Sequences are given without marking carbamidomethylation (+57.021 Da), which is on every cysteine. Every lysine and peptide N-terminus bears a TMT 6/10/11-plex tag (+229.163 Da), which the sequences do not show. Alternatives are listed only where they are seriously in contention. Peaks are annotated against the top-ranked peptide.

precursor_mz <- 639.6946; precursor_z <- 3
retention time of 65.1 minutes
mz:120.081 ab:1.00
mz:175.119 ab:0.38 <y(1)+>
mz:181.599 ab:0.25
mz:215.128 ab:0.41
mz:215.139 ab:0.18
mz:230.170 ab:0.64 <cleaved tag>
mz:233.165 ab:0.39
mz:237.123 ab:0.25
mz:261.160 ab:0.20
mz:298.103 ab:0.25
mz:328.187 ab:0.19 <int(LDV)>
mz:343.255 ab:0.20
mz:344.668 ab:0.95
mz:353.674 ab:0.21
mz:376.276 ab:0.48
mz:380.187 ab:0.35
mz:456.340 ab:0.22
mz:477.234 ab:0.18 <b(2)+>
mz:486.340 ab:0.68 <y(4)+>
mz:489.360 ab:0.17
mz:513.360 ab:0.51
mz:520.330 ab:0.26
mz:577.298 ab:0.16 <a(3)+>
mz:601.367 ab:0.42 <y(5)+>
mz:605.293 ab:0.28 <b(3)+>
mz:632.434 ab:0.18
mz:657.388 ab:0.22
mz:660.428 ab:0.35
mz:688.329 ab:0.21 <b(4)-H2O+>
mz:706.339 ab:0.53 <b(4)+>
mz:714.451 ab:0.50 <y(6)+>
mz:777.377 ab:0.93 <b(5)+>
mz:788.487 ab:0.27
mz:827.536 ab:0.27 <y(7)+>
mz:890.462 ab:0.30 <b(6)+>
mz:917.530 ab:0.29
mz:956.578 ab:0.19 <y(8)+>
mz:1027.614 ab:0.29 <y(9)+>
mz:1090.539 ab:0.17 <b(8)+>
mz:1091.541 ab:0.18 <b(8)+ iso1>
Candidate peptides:
  SCQTALAEILDVLVR [very high, 99%]
Calculated monoisotopic mass: 1916.0604 Da; Mass error: +0.8 ppm; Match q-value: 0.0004; Protein's organism: Rattus norvegicus; Precursor neutral mass: 1916.062 Da; Order taken from the database: S1-C2, V12-V14

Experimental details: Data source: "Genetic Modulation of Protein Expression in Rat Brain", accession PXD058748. Origin (species): Rattus norvegicus. Protein cleavage by trypsin. Fragmentation was carried out by HCD, with Orbitrap Fusion as the instrument.